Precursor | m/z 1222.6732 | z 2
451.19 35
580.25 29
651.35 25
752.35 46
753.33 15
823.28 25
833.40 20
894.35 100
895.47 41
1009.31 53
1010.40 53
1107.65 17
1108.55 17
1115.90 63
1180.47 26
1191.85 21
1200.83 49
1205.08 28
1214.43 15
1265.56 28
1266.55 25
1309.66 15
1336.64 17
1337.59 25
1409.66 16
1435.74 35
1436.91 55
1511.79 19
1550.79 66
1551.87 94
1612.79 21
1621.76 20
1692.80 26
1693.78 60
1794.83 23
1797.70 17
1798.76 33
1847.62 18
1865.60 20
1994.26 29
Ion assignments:
451.19,y1
580.25,y2
651.35,y3
752.35,y4
823.28,y5
894.35,y6
1009.31,y7
1409.66,y11
1797.70,y15
1115.90,y16^2+
833.40,b5
1265.56,b9
1336.64,b10
1435.74,b11
1550.79,b12
1621.76,b13
1692.80,b14
753.33,y4 iso1
895.47,y6 iso1
1266.55,b9 iso1
Ranked matches:
- TLK[+304.2071]GETTTEAVDAATAEK[+304.2071] (99%)
Mods: a TMTpro tag on K3 and a TMTpro tag on K18
Molecular formula: C92[13C]14H180N22[15N]4O38
Theoretical neutral mass: 2443.3303 Da
Bonds covered: 13 of 17
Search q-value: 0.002
Source protein: Immunoglobulin G-binding protein G (spg, P06654)
Location: 237-254
Precursor neutral mass: 2443.332 Da

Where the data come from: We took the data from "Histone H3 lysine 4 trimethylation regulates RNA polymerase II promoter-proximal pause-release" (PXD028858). The sample comes from Mus musculus. Conditions of this sample: strain: E14 embryonic stem cells, DPY30-mAID; material: cells; extract: immunoprecipitate; mixed conditions: vehicle (DMSO) 0 h and auxin 8 h; anti-RNA polymerase II and IgG control pull-downs. The protein sample was treated with trypsin for digestion. Precursors were fragmented using CID; instrument: Orbitrap Fusion Lumos. Low-resolution MS/MS; allow 0.5 m/z on fragment masses.